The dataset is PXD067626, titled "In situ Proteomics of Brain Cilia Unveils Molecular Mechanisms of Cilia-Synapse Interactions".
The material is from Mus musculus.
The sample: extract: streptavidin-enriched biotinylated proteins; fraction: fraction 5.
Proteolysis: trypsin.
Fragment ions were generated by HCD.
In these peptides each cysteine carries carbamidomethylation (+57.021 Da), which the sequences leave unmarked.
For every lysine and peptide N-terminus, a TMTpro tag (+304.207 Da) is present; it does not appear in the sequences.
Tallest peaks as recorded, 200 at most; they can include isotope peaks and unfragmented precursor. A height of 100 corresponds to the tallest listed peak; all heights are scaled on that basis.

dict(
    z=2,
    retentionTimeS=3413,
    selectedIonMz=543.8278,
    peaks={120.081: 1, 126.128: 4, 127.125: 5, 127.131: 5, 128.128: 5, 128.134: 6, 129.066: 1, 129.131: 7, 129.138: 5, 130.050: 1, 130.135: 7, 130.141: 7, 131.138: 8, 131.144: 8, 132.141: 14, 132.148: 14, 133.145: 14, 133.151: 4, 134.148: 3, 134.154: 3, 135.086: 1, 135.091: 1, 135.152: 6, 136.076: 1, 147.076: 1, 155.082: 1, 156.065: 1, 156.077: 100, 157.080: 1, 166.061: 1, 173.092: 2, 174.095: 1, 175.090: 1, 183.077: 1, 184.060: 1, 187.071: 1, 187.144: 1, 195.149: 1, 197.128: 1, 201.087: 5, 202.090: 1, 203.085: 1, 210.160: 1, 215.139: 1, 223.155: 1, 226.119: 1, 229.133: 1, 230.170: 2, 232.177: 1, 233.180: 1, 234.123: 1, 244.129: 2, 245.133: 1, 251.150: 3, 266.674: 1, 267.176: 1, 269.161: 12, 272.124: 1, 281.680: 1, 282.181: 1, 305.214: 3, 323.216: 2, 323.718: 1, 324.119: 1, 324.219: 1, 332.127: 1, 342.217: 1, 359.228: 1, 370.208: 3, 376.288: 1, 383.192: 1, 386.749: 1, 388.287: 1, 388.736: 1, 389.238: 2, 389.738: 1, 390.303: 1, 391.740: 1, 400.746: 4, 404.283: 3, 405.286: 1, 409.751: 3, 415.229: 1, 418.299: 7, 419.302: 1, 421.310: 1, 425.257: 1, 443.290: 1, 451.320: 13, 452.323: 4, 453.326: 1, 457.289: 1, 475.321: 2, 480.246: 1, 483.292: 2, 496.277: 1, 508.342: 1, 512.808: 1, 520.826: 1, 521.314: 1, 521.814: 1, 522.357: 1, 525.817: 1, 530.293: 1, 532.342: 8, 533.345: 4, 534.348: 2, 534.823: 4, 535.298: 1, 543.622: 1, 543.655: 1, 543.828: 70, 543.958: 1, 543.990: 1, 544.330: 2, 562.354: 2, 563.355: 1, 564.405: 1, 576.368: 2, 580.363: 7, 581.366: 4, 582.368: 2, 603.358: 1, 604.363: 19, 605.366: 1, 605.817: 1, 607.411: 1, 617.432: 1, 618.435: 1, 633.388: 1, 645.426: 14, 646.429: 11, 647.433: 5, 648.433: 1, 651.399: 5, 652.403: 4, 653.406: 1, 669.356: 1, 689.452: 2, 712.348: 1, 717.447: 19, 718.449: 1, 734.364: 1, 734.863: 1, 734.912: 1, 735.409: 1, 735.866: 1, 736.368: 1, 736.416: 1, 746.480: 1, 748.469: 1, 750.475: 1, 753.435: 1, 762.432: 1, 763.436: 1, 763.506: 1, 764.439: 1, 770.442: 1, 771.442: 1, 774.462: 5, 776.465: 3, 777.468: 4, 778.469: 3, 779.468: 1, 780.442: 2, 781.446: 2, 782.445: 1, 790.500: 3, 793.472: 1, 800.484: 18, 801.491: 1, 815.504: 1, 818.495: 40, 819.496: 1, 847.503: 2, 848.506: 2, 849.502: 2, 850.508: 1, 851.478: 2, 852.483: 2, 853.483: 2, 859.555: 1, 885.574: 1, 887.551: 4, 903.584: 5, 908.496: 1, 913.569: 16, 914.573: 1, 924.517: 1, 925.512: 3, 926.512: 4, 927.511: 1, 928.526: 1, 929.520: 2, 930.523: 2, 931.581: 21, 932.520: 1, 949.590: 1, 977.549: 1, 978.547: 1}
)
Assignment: LGELTLH (confident)
Chemical formula: C43[13C]7H84N10[15N]2O14
Theoretical neutral mass: 1085.6405 Da
Precursor mass error: +0.5 ppm
Backbone bonds with an ion: 6 of 6
Protein: Intermembrane lipid transfer protein VPS13C (Vps13c, Q8BX70)
Protein positions: 1964-1970
Neutral mass: 1085.641 Da
Residues whose order the peaks leave open: none
Identified fragments:
ion	m/z
tag reporter	126.128
tag reporter	127.125
tag reporter	127.131
tag reporter	128.128
tag reporter	128.134
tag reporter	129.131
tag reporter	129.138
tag reporter	130.135
tag reporter	130.141
tag reporter	131.138
tag reporter	131.144
tag reporter	132.141
tag reporter	132.148
tag reporter	133.145
tag reporter	133.151
tag reporter	134.148
tag reporter	134.154
tag reporter	135.152
y1	156.077
y1+i	157.080
internal-GE	187.071
internal-LT-CO	187.144
internal-LT-H2O	197.128
internal-LT	215.139
y2-H2O	251.150
y2	269.161
cleaved tag	305.214
y3	370.208
a1	390.303
b1	418.299
b1+i	419.302
b2	475.321
y4	483.292
prec-H2O^2	534.823
prec^2	543.828
prec^2+i	544.330
a3	576.368
b3	604.363
b3+i	605.366
y6	669.356
a4	689.452
b4	717.447
b4+i	718.449
a5	790.500
b5-H2O	800.484
b5-H2O+i	801.491
b5	818.495
b5+i	819.496
a6	903.584
b6-H2O	913.569
b6-H2O+i	914.573
b6	931.581